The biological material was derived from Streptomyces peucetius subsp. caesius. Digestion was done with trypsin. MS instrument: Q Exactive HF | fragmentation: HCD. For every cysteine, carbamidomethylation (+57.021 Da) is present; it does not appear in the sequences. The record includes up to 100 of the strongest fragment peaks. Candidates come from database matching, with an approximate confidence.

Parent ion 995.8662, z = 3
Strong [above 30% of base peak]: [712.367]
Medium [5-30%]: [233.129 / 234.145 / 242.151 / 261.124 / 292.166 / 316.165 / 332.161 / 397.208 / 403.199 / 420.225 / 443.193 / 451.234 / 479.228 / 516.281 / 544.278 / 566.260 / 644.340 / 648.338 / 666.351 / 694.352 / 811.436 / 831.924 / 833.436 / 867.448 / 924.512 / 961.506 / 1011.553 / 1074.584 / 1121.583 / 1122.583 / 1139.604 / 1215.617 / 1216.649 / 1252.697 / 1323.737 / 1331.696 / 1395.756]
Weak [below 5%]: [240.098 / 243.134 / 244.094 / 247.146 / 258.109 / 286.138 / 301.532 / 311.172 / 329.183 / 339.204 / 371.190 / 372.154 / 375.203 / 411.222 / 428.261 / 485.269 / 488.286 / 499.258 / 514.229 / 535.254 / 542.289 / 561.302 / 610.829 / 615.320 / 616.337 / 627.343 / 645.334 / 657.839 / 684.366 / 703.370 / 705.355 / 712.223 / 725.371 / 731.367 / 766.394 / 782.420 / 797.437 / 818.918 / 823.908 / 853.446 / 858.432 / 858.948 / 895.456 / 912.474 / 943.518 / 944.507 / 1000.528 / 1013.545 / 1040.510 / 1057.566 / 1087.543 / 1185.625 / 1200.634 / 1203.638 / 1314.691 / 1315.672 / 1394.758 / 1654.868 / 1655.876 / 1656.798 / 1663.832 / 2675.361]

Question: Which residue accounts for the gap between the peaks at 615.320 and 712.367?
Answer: Observed 97.047, residue mass 97.053, matched to proline (P).

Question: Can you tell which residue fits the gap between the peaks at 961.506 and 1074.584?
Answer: The spacing comes out at 113.078. That corresponds to leucine or isoleucine (L/I), residue mass 113.084.

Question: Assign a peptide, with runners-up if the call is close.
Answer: YKQDLGKGAIEQPYAAIQSLVPAFYSK, probability 99%

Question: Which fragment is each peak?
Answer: int. PY-CO at 233.129; y2 at 234.145; int. EQ-H2O at 240.098; int. IQ at 242.151; int. IE at 243.134; int. QD at 244.094; int. EQ at 258.109; int. PY at 261.124; int. DLG at 286.138; b2 at 292.166; int. IQS-H2O at 311.172; int. PAF at 316.165; int. IQS at 329.183; int. PYA at 332.161; int. IEQ at 371.190; y3 at 397.208; b3-NH3 at 403.199; b3 at 420.225; int. PAFY at 479.228; int. KQDL at 485.269; int. PYAAI at 516.281; b4 at 535.254; y4 at 544.278; y10-H2O²⁺ at 561.302; int. PAFYS at 566.260; y5 at 615.320; int. PYAAIQ at 644.340; b5 at 648.338; b12-NH3²⁺ at 657.839; b12²⁺ at 666.351; y6-H2O at 694.352; b6 at 705.355; y6 at 712.367; y7 at 811.436; b15²⁺ at 831.924; b16-H2O²⁺ at 858.432; b16²⁺ at 867.448; y8 at 924.512; b9 at 961.506; y9 at 1011.553; b10-NH3 at 1057.566; b10 at 1074.584; y10-H2O at 1121.583; y10-NH3 at 1122.583; y10 at 1139.604; b11-H2O at 1185.625; b11 at 1203.638; y11 at 1252.697; b12-NH3 at 1314.691; y12 at 1323.737; b12 at 1331.696; y13 at 1394.758; y13 isotope at 1395.756; y15 at 1654.868; y15 isotope at 1655.876